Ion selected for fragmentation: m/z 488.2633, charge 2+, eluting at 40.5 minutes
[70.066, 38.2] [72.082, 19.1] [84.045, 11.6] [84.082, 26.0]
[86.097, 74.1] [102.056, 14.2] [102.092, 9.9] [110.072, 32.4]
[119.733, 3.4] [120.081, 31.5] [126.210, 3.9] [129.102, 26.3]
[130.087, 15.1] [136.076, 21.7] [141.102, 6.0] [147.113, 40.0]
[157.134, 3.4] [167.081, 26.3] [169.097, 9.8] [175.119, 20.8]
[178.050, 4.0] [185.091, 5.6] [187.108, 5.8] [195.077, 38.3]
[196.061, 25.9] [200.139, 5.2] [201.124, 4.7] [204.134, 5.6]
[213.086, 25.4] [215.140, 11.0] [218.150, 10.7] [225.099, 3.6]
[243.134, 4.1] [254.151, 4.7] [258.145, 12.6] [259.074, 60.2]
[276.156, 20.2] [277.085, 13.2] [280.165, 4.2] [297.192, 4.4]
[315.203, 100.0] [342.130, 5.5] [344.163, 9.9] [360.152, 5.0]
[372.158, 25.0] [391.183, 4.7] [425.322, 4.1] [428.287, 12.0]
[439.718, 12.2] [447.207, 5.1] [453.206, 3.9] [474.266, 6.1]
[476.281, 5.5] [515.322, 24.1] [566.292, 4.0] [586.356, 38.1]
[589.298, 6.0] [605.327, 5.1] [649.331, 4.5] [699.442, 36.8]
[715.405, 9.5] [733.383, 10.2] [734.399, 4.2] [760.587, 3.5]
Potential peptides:
* EM(ox)LASLPAK (high)
Chemical formula: C42H74N10O14S
Calculated mass: 974.5107 Da
Intensity explained: 59%
Bonds covered: 7 of 8
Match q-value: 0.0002
From protein: Mitochondrial ribosomal protein S11 (mRpS11, Q9VEN6)
Protein positions: 40-48
Precursor neutral mass: 974.512 Da
Order not fixed by the main ion series: E1-M2
Peak labels:
[70.066, 38.2][imm(P)] [72.082, 19.1][n/a] [84.045, 11.6][imm(E-H2O)] [84.082, 26.0][imm(K-NH3)]
[86.097, 74.1][imm(L/I)] [102.056, 14.2][a1] [102.092, 9.9][n/a] [110.072, 32.4][n/a]
[119.733, 3.4][n/a] [120.081, 31.5][n/a] [126.210, 3.9][n/a] [129.102, 26.3][y1-H2O]
[130.087, 15.1][y1-NH3] [136.076, 21.7][n/a] [141.102, 6.0][internal PA-CO] [147.113, 40.0][y1]
[157.134, 3.4][n/a] [167.081, 26.3][n/a] [169.097, 9.8][internal PA] [175.119, 20.8][n/a]
[178.050, 4.0][n/a] [185.091, 5.6][n/a] [187.108, 5.8][n/a] [195.077, 38.3][n/a]
[196.061, 25.9][n/a] [200.139, 5.2][y2-H2O] [201.124, 4.7][y2-NH3] [204.134, 5.6][n/a]
[213.086, 25.4][b2-CH4SO] [215.140, 11.0][n/a] [218.150, 10.7][y2] [225.099, 3.6][n/a]
[243.134, 4.1][n/a] [254.151, 4.7][n/a] [258.145, 12.6][n/a] [259.074, 60.2][b2-H2O]
[276.156, 20.2][n/a] [277.085, 13.2][b2] [280.165, 4.2][n/a] [297.192, 4.4][y3-H2O]
[315.203, 100.0][y3] [342.130, 5.5][n/a] [344.163, 9.9][n/a] [360.152, 5.0][n/a]
[372.158, 25.0][b3-H2O] [391.183, 4.7][n/a] [425.322, 4.1][n/a] [428.287, 12.0][y4]
[439.718, 12.2][n/a] [447.207, 5.1][n/a] [453.206, 3.9][n/a] [474.266, 6.1][n/a]
[476.281, 5.5][n/a] [515.322, 24.1][y5] [566.292, 4.0][n/a] [586.356, 38.1][y6]
[589.298, 6.0][n/a] [605.327, 5.1][n/a] [649.331, 4.5][n/a] [699.442, 36.8][y7]
[715.405, 9.5][n/a] [733.383, 10.2][n/a] [734.399, 4.2][n/a] [760.587, 3.5][n/a]

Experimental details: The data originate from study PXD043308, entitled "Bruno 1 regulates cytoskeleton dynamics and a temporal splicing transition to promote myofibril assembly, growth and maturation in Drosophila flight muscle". The sample material stems from Drosophila melanogaster. Sample details: material: flight muscle. Cleavage enzyme: trypsin. Tandem mass spectra were obtained on Q Exactive HF by means of HCD fragmentation.